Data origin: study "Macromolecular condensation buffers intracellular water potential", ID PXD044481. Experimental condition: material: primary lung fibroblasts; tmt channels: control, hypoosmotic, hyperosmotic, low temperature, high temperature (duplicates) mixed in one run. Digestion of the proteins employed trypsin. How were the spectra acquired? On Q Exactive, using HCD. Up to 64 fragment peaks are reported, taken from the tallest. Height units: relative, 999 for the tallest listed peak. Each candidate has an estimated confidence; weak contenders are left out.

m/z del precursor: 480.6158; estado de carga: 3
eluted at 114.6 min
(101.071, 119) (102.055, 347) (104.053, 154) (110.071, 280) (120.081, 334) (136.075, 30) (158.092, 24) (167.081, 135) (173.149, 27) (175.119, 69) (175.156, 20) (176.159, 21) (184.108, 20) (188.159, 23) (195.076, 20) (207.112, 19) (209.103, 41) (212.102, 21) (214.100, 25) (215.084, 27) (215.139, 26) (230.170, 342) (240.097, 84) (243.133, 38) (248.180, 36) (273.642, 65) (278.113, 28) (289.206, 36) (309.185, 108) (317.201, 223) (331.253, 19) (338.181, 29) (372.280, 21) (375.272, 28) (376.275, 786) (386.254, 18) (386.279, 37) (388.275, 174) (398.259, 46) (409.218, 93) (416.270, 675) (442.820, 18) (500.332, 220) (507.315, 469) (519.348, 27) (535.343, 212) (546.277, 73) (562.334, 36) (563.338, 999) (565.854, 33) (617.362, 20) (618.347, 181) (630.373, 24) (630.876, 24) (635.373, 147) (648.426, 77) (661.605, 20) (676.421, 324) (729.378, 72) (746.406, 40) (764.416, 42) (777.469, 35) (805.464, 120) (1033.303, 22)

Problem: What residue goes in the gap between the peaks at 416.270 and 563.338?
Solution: A difference of 147.068 is observed; it matches phenylalanine (F), residue mass 147.068.

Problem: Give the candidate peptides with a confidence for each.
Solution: [+229.1629]-SVFLEQMK[+229.1629] (confidence 99%)

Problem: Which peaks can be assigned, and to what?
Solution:
  376.275 y1
  507.315 y2
  635.373 y3
  764.416 y4
  317.201 b1
  416.270 b2
  563.338 b3
  676.421 b4
  805.464 b5
  617.362 y3-H2O
  618.347 y3-NH3
  746.406 y4-H2O
  398.259 b2-H2O
  289.206 a1
  388.275 a2
  535.343 a3
  648.426 a4
  777.469 a5
  215.139 internal LE-CO
  243.133 internal LE
  101.071 immonium Q
  102.055 immonium E
  104.053 immonium M
  120.081 immonium F
  230.170 whole tag

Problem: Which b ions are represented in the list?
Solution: b1, b2, b3, b4 and b5.

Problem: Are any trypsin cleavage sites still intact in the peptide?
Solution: No missed cleavages.

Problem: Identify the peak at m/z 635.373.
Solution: The signal at m/z 635.373 is annotated y3: the last 3 residues (QMK), charge 1+.

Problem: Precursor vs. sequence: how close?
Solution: By calculation the m/z is 480.6159, which means an error of -0.3 ppm.